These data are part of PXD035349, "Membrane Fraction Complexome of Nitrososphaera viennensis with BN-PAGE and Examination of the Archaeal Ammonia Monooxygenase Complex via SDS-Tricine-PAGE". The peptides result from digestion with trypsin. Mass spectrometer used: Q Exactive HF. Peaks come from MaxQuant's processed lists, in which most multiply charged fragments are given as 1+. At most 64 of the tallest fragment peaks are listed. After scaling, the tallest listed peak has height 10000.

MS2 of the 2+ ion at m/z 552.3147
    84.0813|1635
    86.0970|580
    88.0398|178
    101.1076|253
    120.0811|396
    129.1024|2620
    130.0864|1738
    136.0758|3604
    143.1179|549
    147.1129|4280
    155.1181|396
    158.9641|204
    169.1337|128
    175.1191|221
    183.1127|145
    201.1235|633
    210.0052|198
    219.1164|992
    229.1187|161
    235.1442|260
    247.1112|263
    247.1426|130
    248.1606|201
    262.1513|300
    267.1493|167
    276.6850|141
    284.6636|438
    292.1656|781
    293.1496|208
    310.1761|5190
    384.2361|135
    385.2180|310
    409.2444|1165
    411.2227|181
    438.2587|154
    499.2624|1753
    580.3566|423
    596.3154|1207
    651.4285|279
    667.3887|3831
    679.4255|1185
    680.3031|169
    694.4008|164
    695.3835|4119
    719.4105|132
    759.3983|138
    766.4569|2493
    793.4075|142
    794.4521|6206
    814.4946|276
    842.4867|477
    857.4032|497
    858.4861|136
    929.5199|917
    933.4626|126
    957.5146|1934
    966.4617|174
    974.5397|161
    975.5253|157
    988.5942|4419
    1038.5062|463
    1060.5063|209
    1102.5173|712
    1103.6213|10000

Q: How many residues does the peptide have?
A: Residues: 9.

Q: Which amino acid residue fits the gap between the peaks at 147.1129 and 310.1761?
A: gap=163.0632; residue=tyrosine (Y); residue mass=163.0633

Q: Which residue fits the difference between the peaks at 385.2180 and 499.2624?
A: Gap 114.0444: asparagine (N), residue mass 114.0429.

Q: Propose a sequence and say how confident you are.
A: {"DIRNPVVYK": "99%"}

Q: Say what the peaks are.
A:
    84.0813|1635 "imm. K-NH3"
    86.0970|580 "imm. L/I"
    88.0398|178 "a1"
    101.1076|253 "imm. K"
    120.0811|396 "?"
    129.1024|2620 "y1-H2O"
    130.0864|1738 "y1-NH3"
    136.0758|3604 "imm. Y"
    143.1179|549 "?"
    147.1129|4280 "y1"
    155.1181|396 "?"
    158.9641|204 "?"
    169.1337|128 "?"
    175.1191|221 "?"
    183.1127|145 "?"
    201.1235|633 "a2"
    210.0052|198 "?"
    219.1164|992 "?"
    229.1187|161 "b2"
    235.1442|260 "?"
    247.1112|263 "?"
    247.1426|130 "?"
    248.1606|201 "?"
    262.1513|300 "?"
    267.1493|167 "?"
    276.6850|141 "?"
    284.6636|438 "?"
    292.1656|781 "y2-H2O"
    293.1496|208 "y2-NH3"
    310.1761|5190 "y2"
    384.2361|135 "int. IRN"
    385.2180|310 "b3"
    409.2444|1165 "y3"
    411.2227|181 "?"
    438.2587|154 "y7++"
    499.2624|1753 "b4"
    580.3566|423 "?"
    596.3154|1207 "b5"
    651.4285|279 "?"
    667.3887|3831 "a6"
    679.4255|1185 "?"
    680.3031|169 "?"
    694.4008|164 "?"
    695.3835|4119 "b6"
    719.4105|132 "y6"
    759.3983|138 "?"
    766.4569|2493 "a7"
    793.4075|142 "?"
    794.4521|6206 "b7"
    814.4946|276 "?"
    842.4867|477 "?"
    857.4032|497 "?"
    858.4861|136 "y7-NH3"
    929.5199|917 "a8"
    933.4626|126 "?"
    957.5146|1934 "b8"
    966.4617|174 "?"
    974.5397|161 "?"
    975.5253|157 "?"
    988.5942|4419 "y8"
    1038.5062|463 "?"
    1060.5063|209 "?"
    1102.5173|712 "?"
    1103.6213|10000 "prec"